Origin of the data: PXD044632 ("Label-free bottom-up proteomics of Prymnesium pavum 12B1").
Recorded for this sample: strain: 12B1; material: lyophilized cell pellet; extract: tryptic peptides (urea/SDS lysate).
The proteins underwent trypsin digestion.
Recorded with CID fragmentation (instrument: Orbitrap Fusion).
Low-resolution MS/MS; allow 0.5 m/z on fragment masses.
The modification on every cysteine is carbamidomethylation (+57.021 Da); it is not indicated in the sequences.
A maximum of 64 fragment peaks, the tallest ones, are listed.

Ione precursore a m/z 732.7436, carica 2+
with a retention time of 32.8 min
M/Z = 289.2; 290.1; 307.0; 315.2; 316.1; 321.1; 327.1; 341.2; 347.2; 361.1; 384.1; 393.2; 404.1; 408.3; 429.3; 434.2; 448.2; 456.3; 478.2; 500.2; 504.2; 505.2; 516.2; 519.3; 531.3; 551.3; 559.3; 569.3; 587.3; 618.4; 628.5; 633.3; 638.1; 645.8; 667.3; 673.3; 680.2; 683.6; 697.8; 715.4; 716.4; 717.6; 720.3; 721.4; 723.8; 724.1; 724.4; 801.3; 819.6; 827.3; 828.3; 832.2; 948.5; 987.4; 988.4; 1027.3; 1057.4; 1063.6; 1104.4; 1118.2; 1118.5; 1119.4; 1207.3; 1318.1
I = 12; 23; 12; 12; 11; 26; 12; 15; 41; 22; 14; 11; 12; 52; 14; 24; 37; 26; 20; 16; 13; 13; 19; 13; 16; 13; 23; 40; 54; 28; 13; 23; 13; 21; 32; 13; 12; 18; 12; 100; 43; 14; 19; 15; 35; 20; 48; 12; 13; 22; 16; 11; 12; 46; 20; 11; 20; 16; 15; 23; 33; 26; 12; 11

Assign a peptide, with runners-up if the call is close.
CGEMCCCVTCK (prob. 99%)

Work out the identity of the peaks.
289.2	y_2-H2O
290.1	y_2-NH3
347.2	b_3
408.3	y_3
478.2	b_4
638.1	b_5
667.3	y_5
723.8	precursor-H2O 2+
827.3	y_6
987.4	y_7
988.4	y_7 isotope
1057.4	b_8
1118.5	y_8
1119.4	y_8 isotope